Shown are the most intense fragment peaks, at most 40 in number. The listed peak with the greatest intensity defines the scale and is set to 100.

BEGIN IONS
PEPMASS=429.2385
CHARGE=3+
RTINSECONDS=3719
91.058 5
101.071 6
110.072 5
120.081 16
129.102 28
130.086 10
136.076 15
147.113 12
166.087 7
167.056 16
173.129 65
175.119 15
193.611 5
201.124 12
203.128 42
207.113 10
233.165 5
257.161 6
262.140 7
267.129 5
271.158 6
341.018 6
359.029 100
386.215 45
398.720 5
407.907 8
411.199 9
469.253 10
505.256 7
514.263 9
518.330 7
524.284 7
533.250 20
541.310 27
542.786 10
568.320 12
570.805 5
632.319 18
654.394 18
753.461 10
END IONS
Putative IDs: {"KGQNLLVM(+15.99)PNR": "99%"}
Modified residues: oxidation on M8; Formula: C54H96N18O16S; Calculated monoisotopic mass: 1284.6972 Da; Explained intensity: 35%; Measured neutral mass: 1284.694 Da; Residues the ladder does not order: K1-L5, P9-N10
Explained peaks: 175.119 (y1 +R) | 386.215 (y3 +PN) | 193.611 (y3²⁺) | 533.250 (y4 +M(+15.99)) | 267.129 (y4²⁺) | 632.319 (y5 +V) | 541.310 (b5) | 271.158 (b5²⁺) | 654.394 (b6 +L) | 753.461 (b7 +V) | 469.253 (y4-CH4SO) | 568.320 (y5-CH4SO) | 411.199 (b4-NH3) | 524.284 (b5-NH3) | 407.907 (p-CH4SO³⁺) | 101.071 (immonium Q)

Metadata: Organism(s): Drosophila melanogaster. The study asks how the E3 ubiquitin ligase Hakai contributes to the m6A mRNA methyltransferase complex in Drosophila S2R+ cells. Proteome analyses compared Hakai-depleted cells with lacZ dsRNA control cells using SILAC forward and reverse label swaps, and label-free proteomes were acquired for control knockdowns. Sample conditions: strain: S2R+; material: cells; genotype: control knockdown (lacZ dsRNA). Proteins were subjected to digestion with trypsin. Spectra were recorded on Q Exactive Plus using HCD fragmentation.